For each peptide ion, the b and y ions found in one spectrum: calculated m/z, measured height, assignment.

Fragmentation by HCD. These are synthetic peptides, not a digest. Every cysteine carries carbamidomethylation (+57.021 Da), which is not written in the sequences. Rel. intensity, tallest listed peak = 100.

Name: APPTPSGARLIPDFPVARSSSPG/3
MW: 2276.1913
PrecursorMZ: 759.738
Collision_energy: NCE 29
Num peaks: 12
169.0972 17 b2
173.0921 11 y2
266.1499 2 b3
367.1976 4 b4
759.4092 42 b15^2
857.4476 5 y9
956.0078 35 y19^2
1004.5160 14 y10
1006.5316 9 y20^2
1053.0605 4 b21^2
1055.0580 100 y21^2
1216.5957 7 y12

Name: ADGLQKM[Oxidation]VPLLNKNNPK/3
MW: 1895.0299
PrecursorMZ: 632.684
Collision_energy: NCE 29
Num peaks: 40
147.1128 10 y1
187.0713 22 b2
244.0928 35 b3
244.1656 35 y2
300.6768 3 y5^2
307.1689 2 b6^2
357.1768 20 b4
357.6983 18 y6^2
358.2085 11 y3
380.6866 28 b7^2
414.2403 28 y7^2
430.2207 21 b8^2
470.7823 5 y8^2
472.2514 30 y4
478.7471 25 b9^2
485.2354 15 b5
519.3087 100 y9^2
535.2892 8 b10^2
568.8430 6 y10^2
591.8312 4 b11^2
600.3464 32 y5
613.3304 22 b6
642.3607 13 y11^2
648.8527 2 b12^2
706.4081 28 y12^2
714.3893 93 y6
760.3658 34 b7
769.9216 3 b14^2
770.4374 20 y13^2
826.9431 11 b15^2
827.4734 78 y7
855.4902 12 y15^2
859.4342 58 b8
913.0037 3 y16^2
940.5574 21 y8
1037.6102 60 y9
1069.5710 15 b10
1136.6786 3 y10
1182.6552 2 b11
1283.7140 2 y11

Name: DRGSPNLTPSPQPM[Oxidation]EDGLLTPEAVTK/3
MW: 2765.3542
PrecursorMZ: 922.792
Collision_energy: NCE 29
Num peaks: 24
147.1128 12 y1
248.1605 18 y2
347.2289 8 y3
416.1888 8 b4
418.2660 10 y4
421.2118 9 b8^2
625.8098 6 b12^2
627.2845 12 b6
644.3614 50 y6
740.3686 43 b7
745.4091 39 y7
758.8818 90 y14^2
841.4163 100 b8
858.4931 30 y8
871.4375 23 y16^2
914.9535 13 y17^2
963.4799 25 y18^2
1014.0037 14 y19^2
1025.5011 59 b10
1028.5986 22 y10
1143.6256 13 y11
1250.6124 80 b12
1272.6682 13 y12
1516.7563 32 y14

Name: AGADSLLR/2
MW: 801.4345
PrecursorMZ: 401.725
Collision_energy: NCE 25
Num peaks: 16
129.0659 54 b2
175.1190 13 y1
200.1030 20 b3
244.6632 1 y4^2
288.2030 16 y2
302.1767 2 y5^2
315.1299 10 b4
337.6952 3 y6^2
366.2060 4 y7^2
401.2871 29 y3
402.1619 1 b5
488.3191 66 y4
515.2460 1 b6
603.3461 100 y5
674.3832 62 y6
731.4046 73 y7

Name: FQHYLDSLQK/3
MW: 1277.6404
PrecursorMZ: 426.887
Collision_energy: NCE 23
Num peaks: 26
147.1128 14 y1
194.6314 2 y3^2
207.1002 2 b3^2
238.1474 6 y4^2
275.1714 11 y2
276.1343 3 b2
288.6319 7 b4^2
295.6609 4 y5^2
345.1739 12 b5^2
352.2029 2 y6^2
388.2554 12 y3
402.6874 35 b6^2
413.1932 31 b3
433.7346 6 y7^2
446.2034 5 b7^2
475.2875 45 y4
502.2640 26 y8^2
566.2933 26 y9^2
576.2565 22 b4
590.3144 100 y5
689.3406 7 b5
703.3985 15 y6
804.3675 7 b6
866.4618 10 y7
891.3995 10 b7
1004.4836 3 b8

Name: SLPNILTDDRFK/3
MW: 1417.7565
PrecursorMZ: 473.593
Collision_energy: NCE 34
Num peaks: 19
147.1128 6 y1
201.1234 34 b2
225.6448 4 y3^2
283.1583 22 y4^2
294.1812 4 y2
340.6718 2 y5^2
391.1956 13 y6^2
447.7376 15 y7^2
450.2823 28 y3
504.2797 10 y8^2
525.3031 1 b5
561.3011 15 y9^2
565.3093 59 y4
609.8275 32 y10^2
680.3362 31 y5
781.3839 100 y6
894.4680 98 y7
1007.5520 41 y8
1121.5950 27 y9

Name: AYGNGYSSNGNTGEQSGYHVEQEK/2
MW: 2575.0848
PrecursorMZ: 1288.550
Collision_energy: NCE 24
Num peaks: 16
404.2140 37 y3
533.2566 75 y4
632.3250 39 y5
769.3839 95 y6
975.9249 39 y18^2
989.4687 37 y8
1057.4565 52 y19^2
1076.5007 58 y9
1085.9673 79 y20^2
1171.4994 100 y22^2
1204.5593 39 y10
1215.4969 45 b23^2
1390.6233 38 y12
1491.6710 39 y13
1662.7355 40 y15
1950.8424 42 y18